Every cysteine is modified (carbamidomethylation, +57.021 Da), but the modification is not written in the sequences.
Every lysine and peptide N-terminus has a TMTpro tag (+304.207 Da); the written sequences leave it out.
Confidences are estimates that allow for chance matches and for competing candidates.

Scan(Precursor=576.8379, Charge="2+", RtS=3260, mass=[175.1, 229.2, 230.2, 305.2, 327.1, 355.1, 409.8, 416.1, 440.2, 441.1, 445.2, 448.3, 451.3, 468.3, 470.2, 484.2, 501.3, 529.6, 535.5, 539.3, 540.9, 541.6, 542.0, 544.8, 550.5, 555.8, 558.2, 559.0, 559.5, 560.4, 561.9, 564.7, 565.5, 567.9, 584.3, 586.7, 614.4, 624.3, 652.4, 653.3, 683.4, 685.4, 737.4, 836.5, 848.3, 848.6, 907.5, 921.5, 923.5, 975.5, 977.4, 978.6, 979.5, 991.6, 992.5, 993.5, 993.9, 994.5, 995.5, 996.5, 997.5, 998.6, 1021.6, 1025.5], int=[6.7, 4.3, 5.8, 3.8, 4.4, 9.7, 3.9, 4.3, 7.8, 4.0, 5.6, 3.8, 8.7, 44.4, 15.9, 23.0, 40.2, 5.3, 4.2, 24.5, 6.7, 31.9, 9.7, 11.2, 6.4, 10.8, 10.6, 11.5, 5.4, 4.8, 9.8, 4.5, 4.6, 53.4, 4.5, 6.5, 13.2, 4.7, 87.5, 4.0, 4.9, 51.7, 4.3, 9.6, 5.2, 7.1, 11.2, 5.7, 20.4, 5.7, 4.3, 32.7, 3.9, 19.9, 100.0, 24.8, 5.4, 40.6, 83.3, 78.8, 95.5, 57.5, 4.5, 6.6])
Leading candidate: YAIPSAAR, near certain, 99%
Calculated mass: 1151.6623 Da
Explained intensity: 35%
Backbone bonds with an ion: 6 of 7
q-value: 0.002
Order not shown by the fragments: P4-S5
Ion assignments: 652.4 -> b(3); 567.9 -> prec-18^2; 685.4 -> y(7); 468.3 -> b(1); 501.3 -> y(5); 978.6 -> b(7); 539.3 -> b(2); 484.2 -> y(5)-17; 614.4 -> y(6); 907.5 -> b(6); 836.5 -> b(5); 440.2 -> a(1); 175.1 -> y(1); 624.3 -> a(3); 229.2 -> y(2)-17; 653.3 -> b(3) iso1; 979.5 -> b(7) iso1

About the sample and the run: Organism: Streptomyces formicae. Recorded for this sample: material: whole-cell biomass; medium: SFM agar; time: 5 days growth. Digestion protease: trypsin. Fragment spectra were generated by CID and measured on Orbitrap Eclipse. MS2 resolution: low (0.5 m/z tolerance).